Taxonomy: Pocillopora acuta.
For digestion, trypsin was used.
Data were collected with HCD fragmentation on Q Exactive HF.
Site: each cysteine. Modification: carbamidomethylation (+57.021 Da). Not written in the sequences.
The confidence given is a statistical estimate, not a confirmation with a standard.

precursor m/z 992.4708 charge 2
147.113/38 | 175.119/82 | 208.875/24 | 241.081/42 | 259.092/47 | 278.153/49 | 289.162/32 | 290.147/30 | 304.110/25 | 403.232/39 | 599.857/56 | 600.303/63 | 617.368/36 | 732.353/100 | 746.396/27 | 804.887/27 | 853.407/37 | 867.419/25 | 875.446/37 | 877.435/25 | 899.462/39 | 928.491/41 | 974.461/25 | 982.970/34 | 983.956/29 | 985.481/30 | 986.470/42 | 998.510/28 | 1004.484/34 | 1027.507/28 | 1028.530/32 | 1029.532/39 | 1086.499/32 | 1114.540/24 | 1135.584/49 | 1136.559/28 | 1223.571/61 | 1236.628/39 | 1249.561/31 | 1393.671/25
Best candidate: AFEGEDVTHVEGDVNPIR
How sure: 90%
Competing matches: YGGPPPNWEGPVPGTGGSEK isolated at M+1 (5%)
Formula: C85H130N24O31
Precursor error: -3.2 ppm
Matched intensity: 17%
Cleavages seen: 5 of 17
Protein match: Obg-like ATPase 1 (PMEA_00015778, A0AAU9X2T2)
Residues: 150-167
Observed mass: 1982.927 Da
Stretches of unproven order: A1-V7, E11-I17
Assignments (top candidate):
  175.12 y1 +R
  899.46 y8
  998.51 y9 +V
  1135.58 y10 +H
  1236.63 y11 +T
  983.96 prec-NH3++